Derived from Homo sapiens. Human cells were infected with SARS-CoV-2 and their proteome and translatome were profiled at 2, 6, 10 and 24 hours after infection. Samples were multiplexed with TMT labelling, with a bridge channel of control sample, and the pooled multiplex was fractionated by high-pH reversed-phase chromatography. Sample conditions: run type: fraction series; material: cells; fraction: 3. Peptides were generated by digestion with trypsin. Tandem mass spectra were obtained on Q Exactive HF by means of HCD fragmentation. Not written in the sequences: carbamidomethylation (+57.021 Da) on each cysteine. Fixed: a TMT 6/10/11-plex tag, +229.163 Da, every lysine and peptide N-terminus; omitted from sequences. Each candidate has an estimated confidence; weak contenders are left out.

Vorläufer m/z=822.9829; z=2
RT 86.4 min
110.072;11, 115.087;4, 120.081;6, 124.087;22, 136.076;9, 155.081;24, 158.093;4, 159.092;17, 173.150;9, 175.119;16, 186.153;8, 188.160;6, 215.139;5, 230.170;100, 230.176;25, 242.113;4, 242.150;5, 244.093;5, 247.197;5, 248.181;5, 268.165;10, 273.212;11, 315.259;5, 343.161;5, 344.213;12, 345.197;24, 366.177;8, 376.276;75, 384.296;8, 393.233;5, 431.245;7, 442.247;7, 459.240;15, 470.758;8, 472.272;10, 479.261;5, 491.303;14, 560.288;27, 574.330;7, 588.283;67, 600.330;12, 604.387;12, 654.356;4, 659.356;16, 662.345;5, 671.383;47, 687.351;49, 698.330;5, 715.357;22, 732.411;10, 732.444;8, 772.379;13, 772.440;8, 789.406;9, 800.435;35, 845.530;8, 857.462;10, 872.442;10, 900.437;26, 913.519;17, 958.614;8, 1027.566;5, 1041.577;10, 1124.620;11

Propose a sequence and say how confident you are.
DNEVLLQIDK
ID confidence: high
Lower-ranked matches: nothing close

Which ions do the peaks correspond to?
230.170 → intact tag
343.161 → internal-NEV
345.197 → b1
376.276 → y1
431.245 → a2
459.240 → b2
491.303 → y2
560.288 → a3
588.283 → b3
604.387 → y3
659.356 → a4
687.351 → b4
732.444 → y4
772.440 → a5
800.435 → b5
845.530 → y5
913.519 → b6
958.614 → y6
1041.577 → b7
Likely co-fragmented peptide: NQQDGQLEDSPGLWPGAGTIR [z=3] - y1 175.119, b2 472.272, y6 574.330, b3 600.330, y7 671.383, b4 715.357, b5 772.379, y8 857.462, b6 900.437, y10 1027.566, y11 1124.620